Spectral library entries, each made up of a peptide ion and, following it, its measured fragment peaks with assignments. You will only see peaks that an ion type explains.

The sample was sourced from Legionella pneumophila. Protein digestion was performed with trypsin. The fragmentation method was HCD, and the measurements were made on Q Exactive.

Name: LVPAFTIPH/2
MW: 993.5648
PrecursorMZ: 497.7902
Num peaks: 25
110.072 95 immonium H
120.081 147 immonium F
141.102 351 internal PA-CO
156.077 228 y1
169.097 438 internal PA
183.149 17 internal IP-CO
185.165 485 a2
211.144 15 internal IP
213.160 151 b2
235.119 241 y2-H2O
253.129 999 y2
316.165 85 internal PAF
320.160 23 internal AFT
366.213 51 y3
382.708 21 y7-H2O(2+)
391.713 350 y7(2+)
415.234 23 internal VPAF
417.213 130 internal PAFT
467.261 61 y4
530.297 85 internal PAFTI
596.318 23 y5-H2O
614.329 280 y5
627.349 26 internal PAFTIP
685.367 164 y6
782.419 55 y7
Confidence in the match: near certain

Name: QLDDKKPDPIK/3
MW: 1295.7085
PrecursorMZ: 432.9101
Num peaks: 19
101.071 123 a1
129.102 999 y1-H2O
130.086 490 y1-NH3
147.113 664 y1
214.155 127 a2
224.139 94 b2-H2O
225.123 136 b2-NH3
260.197 130 y2
339.167 96 b3-H2O
355.695 111 b6-H2O(2+)
357.249 895 y3
413.263 115 y7(2+)
427.234 160 precursor-NH3(3+)
454.193 321 b4-H2O
461.735 155 b8-H2O(2+)
462.229 114 b8-NH3(2+)
469.276 89 internal DKKP
569.329 432 y5
582.289 90 b5-H2O
Confidence in the match: near certain

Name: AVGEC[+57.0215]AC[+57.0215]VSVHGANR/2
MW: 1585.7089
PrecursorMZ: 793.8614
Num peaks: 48
133.043 111 immonium C(cam)
143.118 390 a2
171.113 272 b2
175.119 132 y1
187.071 146 internal GE
228.134 204 b3
232.075 74 internal C[+57.0215]A
286.139 43 internal VGE
289.162 112 y2
290.080 36 internal EC[+57.0215]
329.182 121 a4
331.143 41 internal AC[+57.0215]V
347.102 205 internal GEC[+57.0215]
357.177 121 b4
360.199 94 y3
392.105 76 internal C[+57.0215]AC[+57.0215]
417.220 742 y4
418.139 103 internal GEC[+57.0215]A
489.212 36 a5
491.174 37 internal C[+57.0215]AC[+57.0215]V
500.243 48 y9(2+)
517.208 87 b5
535.762 49 y10(2+)
537.253 45 y5-NH3
554.279 897 y5
560.250 36 a6
588.245 81 b6
607.263 39 y11-NH3(2+)
615.777 301 y11(2+)
653.348 272 y6
671.293 43 y12-H2O(2+)
680.299 81 y12(2+)
699.805 42 y13-H2O(2+)
708.809 622 y13(2+)
740.380 999 y7
748.276 94 b7
758.343 114 y14(2+)
784.857 64 precursor-H2O(2+)
785.352 69 precursor-NH3(2+)
839.448 440 y8
847.343 54 b8
934.374 39 b9
982.451 38 y9-NH3
999.479 679 y9
1070.516 548 y10
1170.503 119 b11
1230.546 438 y11
1416.610 224 y13
Confidence in the match: near certain

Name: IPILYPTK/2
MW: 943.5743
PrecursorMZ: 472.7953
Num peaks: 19
129.102 133 y1-H2O
130.086 96 y1-NH3
136.076 77 immonium Y
147.113 176 y1
183.149 856 a2
199.180 50 internal IL-CO
211.144 525 b2
227.175 51 internal IL
248.160 54 y2
324.228 220 b3
327.203 94 y3-H2O
345.213 747 y3
407.247 46 y7-H2O(2+)
416.252 999 y7(2+)
487.291 115 internal PILY
508.277 355 y4
621.361 747 y5
734.445 441 y6
831.497 414 y7
Confidence in the match: near certain

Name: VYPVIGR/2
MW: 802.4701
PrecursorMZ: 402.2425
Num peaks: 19
136.076 590 immonium Y
143.118 999 internal IG-CO
158.092 22 y1-NH3
169.134 228 internal PV-CO
171.113 151 internal IG
175.119 137 y1
197.128 156 internal PV
215.114 18 y2-NH3
232.140 40 y2
235.144 494 a2
263.139 70 b2
271.176 402 y5(2+)
310.213 20 internal PVI
328.198 33 y3-NH3
345.224 320 y3
444.293 177 y4
524.320 24 y5-NH3
541.346 952 y5
704.409 22 y6
Confidence in the match: near certain